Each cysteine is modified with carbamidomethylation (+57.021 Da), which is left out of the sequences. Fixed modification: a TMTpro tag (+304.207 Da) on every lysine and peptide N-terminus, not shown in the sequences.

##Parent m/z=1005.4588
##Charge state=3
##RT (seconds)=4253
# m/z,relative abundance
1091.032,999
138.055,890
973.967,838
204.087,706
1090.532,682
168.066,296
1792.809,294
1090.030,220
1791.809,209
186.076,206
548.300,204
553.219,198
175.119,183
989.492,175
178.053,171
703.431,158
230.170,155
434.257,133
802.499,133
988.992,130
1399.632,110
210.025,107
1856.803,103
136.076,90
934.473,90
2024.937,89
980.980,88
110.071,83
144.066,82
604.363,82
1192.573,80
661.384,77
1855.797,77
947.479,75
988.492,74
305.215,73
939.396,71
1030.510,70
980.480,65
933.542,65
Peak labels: y1 +R 175.119 | b1 +E 434.257 | b3 +LG 604.363 | b4 +V 703.431 | b5 +V 802.499 | b6 +M 933.542 | HexNAc fragment 138.055 | HexNAc fragment 144.066 | HexNAc-2H2O 168.066 | HexNAc-H2O 186.076 | HexNAc 204.087 | Y0^2 988.492 | Y1^2 1090.030 | imm(Y) 136.076 | intact tag 305.215 | Y0^2 M+1 988.992 | Y0^2 M+2 989.492
Candidate: ELGVVMYNCSCLAR plus an N-glycan near 1038 Da; its composition is open (probable, 90%)
Observed mass: 3013.355 Da

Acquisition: The study covers Acyrthosiphon pisum and Mus musculus. The digestion used trypsin. The spectra were recorded with HCD fragmentation.